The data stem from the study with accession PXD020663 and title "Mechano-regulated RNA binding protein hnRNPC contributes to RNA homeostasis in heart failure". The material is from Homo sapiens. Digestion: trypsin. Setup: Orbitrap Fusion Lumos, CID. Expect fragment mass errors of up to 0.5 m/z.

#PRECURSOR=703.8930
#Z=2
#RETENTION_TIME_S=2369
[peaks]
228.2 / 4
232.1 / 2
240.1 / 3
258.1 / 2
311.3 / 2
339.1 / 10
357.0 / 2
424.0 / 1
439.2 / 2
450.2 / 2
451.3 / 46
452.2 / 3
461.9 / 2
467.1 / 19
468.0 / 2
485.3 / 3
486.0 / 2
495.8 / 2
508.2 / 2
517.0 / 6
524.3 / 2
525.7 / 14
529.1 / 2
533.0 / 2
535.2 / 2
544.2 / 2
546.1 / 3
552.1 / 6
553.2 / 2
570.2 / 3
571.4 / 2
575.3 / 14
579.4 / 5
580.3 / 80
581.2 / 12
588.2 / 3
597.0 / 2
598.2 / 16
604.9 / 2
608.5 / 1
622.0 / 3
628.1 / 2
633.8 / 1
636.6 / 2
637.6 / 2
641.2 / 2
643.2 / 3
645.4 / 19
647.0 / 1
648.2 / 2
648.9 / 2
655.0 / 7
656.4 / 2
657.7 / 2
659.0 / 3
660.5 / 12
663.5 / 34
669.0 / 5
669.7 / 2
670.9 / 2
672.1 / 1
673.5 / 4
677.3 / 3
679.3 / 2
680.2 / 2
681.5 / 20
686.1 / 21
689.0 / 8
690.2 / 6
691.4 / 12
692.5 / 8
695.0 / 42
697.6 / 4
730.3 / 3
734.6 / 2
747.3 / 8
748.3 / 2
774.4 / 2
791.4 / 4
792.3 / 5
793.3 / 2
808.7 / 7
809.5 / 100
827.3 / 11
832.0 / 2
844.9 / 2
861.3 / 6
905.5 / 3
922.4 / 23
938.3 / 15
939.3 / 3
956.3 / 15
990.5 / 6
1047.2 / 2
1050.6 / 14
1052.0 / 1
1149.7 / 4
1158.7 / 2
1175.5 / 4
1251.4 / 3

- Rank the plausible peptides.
  EQVQITQEK[TMTpro], probability 0.99

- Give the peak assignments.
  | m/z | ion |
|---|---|
| 451.3 | y1 +K[TMTpro] |
| 580.3 | y2 +E |
| 809.5 | y4 +TQ |
| 922.4 | y5 +I |
| 1050.6 | y6 +Q |
| 525.7 | y6^2 |
| 1149.7 | y7 +V |
| 575.3 | y7^2 |
| 258.1 | b2 +EQ |
| 357.0 | b3 +V |
| 485.3 | b4 +Q |
| 598.2 | b5 +I |
| 827.3 | b7 +TQ |
| 956.3 | b8 +E |
| 691.4 | y3-17 |
| 791.4 | y4-18 |
| 792.3 | y4-17 |
| 905.5 | y5-17 |
| 240.1 | b2-18 |
| 339.1 | b3-18 |
| 467.1 | b4-18 |
| 938.3 | b8-18 |
| 570.2 | a5 |
| 695.0 | precursor-18^2 |
| 452.2 | y1 M+1 |
| 468.0 | b4-18 M+1 |
| 793.3 | y4-17 M+1 |

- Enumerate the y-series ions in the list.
  y1, y2, y4, y5, y6 and y7.

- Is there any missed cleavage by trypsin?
  It has none.

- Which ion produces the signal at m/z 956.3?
  The m/z 956.3 peak is b8, meaning the first 8 residues (EQVQITQE), charge 1+.